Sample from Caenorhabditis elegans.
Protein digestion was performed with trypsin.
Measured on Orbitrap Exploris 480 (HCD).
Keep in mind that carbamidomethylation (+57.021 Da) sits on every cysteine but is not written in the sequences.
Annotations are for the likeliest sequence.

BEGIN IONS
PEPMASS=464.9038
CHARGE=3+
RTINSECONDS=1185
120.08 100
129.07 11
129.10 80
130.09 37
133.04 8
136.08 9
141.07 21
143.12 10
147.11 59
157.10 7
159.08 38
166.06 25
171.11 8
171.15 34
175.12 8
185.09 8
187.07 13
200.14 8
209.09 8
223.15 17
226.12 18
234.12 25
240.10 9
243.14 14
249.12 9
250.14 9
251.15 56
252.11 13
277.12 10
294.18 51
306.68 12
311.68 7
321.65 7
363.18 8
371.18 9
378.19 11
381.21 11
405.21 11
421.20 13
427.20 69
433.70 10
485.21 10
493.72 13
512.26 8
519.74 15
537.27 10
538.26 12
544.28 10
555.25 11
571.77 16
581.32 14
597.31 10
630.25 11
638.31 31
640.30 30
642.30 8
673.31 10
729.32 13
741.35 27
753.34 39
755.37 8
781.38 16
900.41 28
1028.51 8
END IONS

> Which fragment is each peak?
147.11: y1 +K, 294.18: y2 +F, 537.27: y4 +NE, 638.31: y5 +T, 753.34: y6 +D, 900.41: y7 +F, 571.77: y9^2 +NK, 640.30: y10^2 +H, 427.20: y10^3, 251.15: b2 +LH, 755.37: b6, 378.19: b6^2, 129.10: y1-18, 130.09: y1-17, 405.21: y3-18, 311.68: b5-18^2, 223.15: a2, 243.14: NK internal, 249.12: EF-28 internal, 252.11: HN internal, 277.12: EF internal, 120.08: imm(F)

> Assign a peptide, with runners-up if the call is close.
1) LHNKFDTNEFK (confident)